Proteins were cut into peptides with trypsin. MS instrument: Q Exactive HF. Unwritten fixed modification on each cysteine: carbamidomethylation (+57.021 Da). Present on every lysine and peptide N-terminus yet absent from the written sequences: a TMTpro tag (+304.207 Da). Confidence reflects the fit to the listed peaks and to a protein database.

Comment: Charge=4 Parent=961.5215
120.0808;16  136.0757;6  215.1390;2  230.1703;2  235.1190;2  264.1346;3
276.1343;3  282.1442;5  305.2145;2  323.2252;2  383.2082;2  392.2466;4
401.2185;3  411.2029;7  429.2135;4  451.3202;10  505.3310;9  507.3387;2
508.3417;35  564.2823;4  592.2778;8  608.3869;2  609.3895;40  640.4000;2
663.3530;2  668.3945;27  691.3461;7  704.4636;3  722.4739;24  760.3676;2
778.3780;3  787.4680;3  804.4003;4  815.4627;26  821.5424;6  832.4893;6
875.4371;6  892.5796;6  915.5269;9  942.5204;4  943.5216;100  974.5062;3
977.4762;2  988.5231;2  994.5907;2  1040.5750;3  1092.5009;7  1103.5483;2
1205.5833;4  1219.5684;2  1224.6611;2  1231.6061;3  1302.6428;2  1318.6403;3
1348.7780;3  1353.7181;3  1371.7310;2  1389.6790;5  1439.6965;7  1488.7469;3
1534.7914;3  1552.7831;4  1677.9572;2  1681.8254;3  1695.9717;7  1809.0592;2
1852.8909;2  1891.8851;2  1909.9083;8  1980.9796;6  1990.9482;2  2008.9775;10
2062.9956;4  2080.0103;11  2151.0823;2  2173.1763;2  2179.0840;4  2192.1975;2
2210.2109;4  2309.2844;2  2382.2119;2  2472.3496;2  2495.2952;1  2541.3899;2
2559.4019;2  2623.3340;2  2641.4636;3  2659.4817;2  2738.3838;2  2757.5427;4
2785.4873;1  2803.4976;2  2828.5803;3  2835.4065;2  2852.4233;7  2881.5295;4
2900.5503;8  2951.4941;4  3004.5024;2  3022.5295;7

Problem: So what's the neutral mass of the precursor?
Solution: Neutral mass: 3842.057 Da; formula: (m/z − 1.00728) × 4.

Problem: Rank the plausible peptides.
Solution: SIYFQPPSFYVSAQDLPHIENGGVAVLTGK
Posterior probability: 99%

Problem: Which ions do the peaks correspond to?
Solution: [(120.0808, "imm. F"), (136.0757, "imm. Y"), (215.1390, "int. LT"), (235.1190, "int. PH"), (264.1346, "int. PPS-18"), (276.1343, "int. FQ"), (282.1442, "int. PPS"), (305.2145, "tag ion"), (392.2466, "b1"), (429.2135, "int. PPSF"), (451.3202, "y1"), (505.3310, "b2"), (508.3417, "y2"), (592.2778, "int. PPSFY"), (609.3895, "y3"), (640.4000, "a3"), (668.3945, "b3"), (691.3461, "int. PPSFYV"), (704.4636, "y4-18"), (722.4739, "y4"), (787.4680, "a4"), (815.4627, "b4"), (821.5424, "y5"), (892.5796, "y6"), (915.5269, "a5"), (943.5216, "b5"), (1040.5750, "b6"), (1224.6611, "b8"), (1348.7780, "y11"), (1353.7181, "y23(2+)"), (1371.7310, "b9"), (1534.7914, "b10"), (1552.7831, "b26-17(2+)"), (1677.9572, "y14-18"), (1695.9717, "y14"), (1809.0592, "y15"), (2192.1975, "y19-18"), (2210.2109, "y19"), (2309.2844, "y20"), (2382.2119, "b18"), (2472.3496, "y21"), (2495.2952, "b19"), (2738.3838, "b21"), (2785.4873, "y24-18"), (2803.4976, "y24"), (2835.4065, "b23-17"), (2852.4233, "b23"), (2900.5503, "y25"), (2951.4941, "b24"), (3004.5024, "b25-18"), (3022.5295, "b25")]